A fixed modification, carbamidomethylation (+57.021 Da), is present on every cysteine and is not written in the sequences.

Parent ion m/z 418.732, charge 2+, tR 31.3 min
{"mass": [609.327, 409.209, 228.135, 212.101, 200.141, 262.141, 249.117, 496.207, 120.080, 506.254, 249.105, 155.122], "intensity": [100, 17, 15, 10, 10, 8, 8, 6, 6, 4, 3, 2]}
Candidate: QVISFDK (strong)
Monoisotopic mass: 835.4440 Da; Intensity explained: 83%; Protein match: T-box transcription factor TBX18 (TBX18, O95935); Order not shown by the fragments: Q1-V2, I3-S4, D6-K7
Interpreted peaks:
* 120.080 = immonium F
* 200.141 = a2
* 228.135 = b2
* 262.141 = y2
* 409.209 = y3
* 609.327 = y5

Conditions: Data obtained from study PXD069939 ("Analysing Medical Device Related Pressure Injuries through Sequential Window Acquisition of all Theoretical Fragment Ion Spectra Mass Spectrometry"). Derived from Homo sapiens. The sample: run type: pooled QC. The protease here was trypsin. Peptides were fragmented with HCD and the spectra were recorded on TripleTOF 5600.